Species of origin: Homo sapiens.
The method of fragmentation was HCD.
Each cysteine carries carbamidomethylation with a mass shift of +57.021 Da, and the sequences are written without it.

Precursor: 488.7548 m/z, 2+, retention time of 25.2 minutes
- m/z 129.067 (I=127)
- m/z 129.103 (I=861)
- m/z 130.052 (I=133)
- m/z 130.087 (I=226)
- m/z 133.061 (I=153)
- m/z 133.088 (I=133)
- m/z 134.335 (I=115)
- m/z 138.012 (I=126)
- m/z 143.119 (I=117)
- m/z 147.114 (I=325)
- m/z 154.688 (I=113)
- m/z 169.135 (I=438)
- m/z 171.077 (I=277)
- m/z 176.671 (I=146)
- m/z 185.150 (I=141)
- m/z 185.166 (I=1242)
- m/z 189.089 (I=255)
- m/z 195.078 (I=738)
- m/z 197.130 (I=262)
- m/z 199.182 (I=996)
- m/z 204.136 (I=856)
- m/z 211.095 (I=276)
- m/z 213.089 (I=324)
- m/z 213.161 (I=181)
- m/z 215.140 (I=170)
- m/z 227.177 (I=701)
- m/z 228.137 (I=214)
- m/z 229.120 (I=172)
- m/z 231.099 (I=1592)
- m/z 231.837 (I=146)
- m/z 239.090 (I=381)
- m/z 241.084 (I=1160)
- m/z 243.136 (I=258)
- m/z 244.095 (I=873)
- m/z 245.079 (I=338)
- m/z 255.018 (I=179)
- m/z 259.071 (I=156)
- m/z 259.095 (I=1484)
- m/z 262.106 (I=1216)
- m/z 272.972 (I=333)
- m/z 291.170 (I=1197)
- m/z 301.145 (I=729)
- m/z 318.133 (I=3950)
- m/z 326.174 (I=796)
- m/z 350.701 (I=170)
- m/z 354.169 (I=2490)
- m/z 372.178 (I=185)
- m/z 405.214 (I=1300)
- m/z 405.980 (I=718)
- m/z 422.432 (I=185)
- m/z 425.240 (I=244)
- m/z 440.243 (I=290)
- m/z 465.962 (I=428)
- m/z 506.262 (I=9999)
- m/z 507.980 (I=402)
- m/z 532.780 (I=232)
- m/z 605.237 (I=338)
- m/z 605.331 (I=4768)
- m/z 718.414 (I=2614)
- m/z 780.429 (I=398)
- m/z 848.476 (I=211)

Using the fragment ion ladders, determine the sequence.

Precursor record: m/z 488.7548 | charge 2+ | neutral mass 975.495 Da.

Reading from the C-terminal end, the y series starts at water plus a proton (19.018):
y1 147.114: +128.096 = K
y2 204.136: +57.022 = G
y3 291.170: +87.034 = S
y4 405.214: +114.044 = N
y5 506.262: +101.048 = T
y6 605.331: +99.069 = V
y7 718.414: +113.083 = L/I
MH+ exceeds the last y ion by 258.09, corresponding to a mass that would fit E + E

In the b series, reading runs from the N-terminus and begins at a proton (1.007):
b2 259.095: +258.088 = a mass that would fit E + E
b3 372.178: +113.083 = L/I

Putting the steps together: {258.088}LVTNSGK. This is not a full sequence. Each L may be isoleucine.

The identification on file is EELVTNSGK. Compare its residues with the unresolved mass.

The gap of 258.088 is EE, calculated 258.085.
The peptide's calculated mass is 975.487 Da.

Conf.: secure, 99%
Ion assignments: 129.103 y1-H2O; 130.087 y1-NH3; 147.114 y1; 185.166 int. LV-CO; 204.136 y2; 213.161 int. LV; 215.140 int. EL-CO; 231.099 a2; 241.084 b2-H2O; 243.136 int. EL; 259.095 b2; 291.170 y3; 350.701 y7-H2O²⁺; 354.169 b3-H2O; 372.178 b3; 405.214 y4; 506.262 y5; 605.331 y6; 718.414 y7